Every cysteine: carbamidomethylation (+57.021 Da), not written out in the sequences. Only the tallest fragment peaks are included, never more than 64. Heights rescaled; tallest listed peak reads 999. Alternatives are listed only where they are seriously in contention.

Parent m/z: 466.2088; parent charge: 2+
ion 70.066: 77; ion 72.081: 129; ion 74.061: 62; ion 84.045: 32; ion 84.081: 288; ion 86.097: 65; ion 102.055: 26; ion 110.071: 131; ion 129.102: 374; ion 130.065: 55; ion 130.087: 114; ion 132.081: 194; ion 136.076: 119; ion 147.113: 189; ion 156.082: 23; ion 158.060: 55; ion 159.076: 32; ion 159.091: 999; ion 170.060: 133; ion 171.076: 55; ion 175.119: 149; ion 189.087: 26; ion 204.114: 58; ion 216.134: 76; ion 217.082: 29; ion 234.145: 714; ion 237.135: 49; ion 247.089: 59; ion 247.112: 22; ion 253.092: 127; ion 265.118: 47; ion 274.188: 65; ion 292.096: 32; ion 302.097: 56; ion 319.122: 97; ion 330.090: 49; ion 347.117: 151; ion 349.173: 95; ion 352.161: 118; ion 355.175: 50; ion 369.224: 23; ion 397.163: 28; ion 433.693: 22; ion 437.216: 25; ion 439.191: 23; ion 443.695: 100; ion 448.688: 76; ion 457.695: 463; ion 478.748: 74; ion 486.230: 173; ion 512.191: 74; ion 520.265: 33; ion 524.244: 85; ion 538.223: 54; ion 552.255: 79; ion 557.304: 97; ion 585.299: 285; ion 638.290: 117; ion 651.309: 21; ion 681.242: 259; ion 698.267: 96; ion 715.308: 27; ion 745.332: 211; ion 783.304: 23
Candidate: WCVHDSK
ID confidence: 0.99
Modifications: only the fixed ones
Molecular formula: C40H58N12O12S
Calculated monoisotopic mass: 930.4018 Da
Backbone bonds with an ion: 6 of 6
Protein match: Transferrin (A0A7M7QMN1)
Position in protein: 399-405
Species: Nasonia vitripennis
Residues whose order the peaks leave open: none
Explained peaks:
ion	m/z
immonium W	159.091
y2	234.145
p-17^2+	457.695
y1-18	129.102
immonium K-17	84.081
y5	585.299
y6	745.332
y1	147.113
y4	486.230
b2	347.117
immonium H	110.071
immonium V	72.081
internal HD	253.092
internal VHD	352.161
y1-17	130.087
a2	319.122
b5	698.267
y3	349.173
y2-18	216.134
internal CVHD	512.191
internal VH	237.135
internal CVH	397.163
internal VHDS	439.191
Looks chimeric with: SGM[+15.9949]NSFDR, 2+, precursor 465.19. Ions: y1 175.119, b3 292.096, y3 437.216, y4 524.244, y5 638.290

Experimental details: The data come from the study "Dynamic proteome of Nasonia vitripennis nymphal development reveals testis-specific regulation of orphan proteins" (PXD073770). The sample comes from Nasonia vitripennis. enzyme=trypsin. What were the spectra measured on? Q Exactive HF.